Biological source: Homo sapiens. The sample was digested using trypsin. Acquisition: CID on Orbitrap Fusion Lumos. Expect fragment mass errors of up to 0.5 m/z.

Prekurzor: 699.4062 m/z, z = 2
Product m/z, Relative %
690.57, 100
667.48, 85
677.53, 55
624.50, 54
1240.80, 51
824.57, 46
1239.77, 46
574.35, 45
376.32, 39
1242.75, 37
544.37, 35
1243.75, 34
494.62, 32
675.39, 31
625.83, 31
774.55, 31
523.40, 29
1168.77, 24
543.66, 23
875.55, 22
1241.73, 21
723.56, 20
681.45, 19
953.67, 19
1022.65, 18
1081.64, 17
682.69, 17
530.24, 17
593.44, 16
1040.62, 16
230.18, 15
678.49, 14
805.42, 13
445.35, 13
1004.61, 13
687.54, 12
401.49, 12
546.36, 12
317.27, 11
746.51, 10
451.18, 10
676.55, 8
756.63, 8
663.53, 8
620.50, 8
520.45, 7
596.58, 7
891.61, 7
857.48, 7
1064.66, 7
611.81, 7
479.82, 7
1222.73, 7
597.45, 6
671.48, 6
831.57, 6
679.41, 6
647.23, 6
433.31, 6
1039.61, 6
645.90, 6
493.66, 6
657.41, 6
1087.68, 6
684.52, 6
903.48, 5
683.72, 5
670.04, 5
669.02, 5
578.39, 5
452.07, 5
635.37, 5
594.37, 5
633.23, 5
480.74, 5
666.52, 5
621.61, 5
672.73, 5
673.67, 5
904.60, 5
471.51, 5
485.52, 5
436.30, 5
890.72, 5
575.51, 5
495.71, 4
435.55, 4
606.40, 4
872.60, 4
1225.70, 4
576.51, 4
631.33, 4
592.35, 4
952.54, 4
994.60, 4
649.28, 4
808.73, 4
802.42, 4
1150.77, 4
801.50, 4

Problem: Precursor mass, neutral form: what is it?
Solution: 1396.798 Da. Working: subtract the proton mass 1.00728 from the m/z, then multiply by 2.

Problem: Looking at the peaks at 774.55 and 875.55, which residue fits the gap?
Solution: Here the gap is 101.00, a match for threonine (T) with its residue mass of 101.05.

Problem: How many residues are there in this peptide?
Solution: The peptide is 8 residues long.

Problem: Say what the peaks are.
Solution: y1 = 376.32 | y2 = 523.40 | y3 = 624.50 | y4 = 723.56 | y5 = 824.57 | y6 = 953.67 | y7 = 1081.64 | b1 = 317.27 | b2 = 445.35 | b3 = 574.35 | b4 = 675.39 | b5 = 774.55 | b6 = 875.55 | b7 = 1022.65 | y3-H2O = 606.40 | y7-NH3 = 1064.66 | b4-H2O = 657.41 | b6-H2O = 857.48 | b7-H2O = 1004.61 | a3 = 546.36 | a5 = 746.51 | a7 = 994.60 | precursor-H2O²⁺ = 690.57 | b3 iso1 = 575.51 | b4 iso1 = 676.55

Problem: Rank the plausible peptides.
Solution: [TMT6plex]-SQETVTFK[TMT6plex] (prob. 0.99)

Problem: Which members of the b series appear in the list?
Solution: b1, b2, b3, b4, b5, b6 and b7.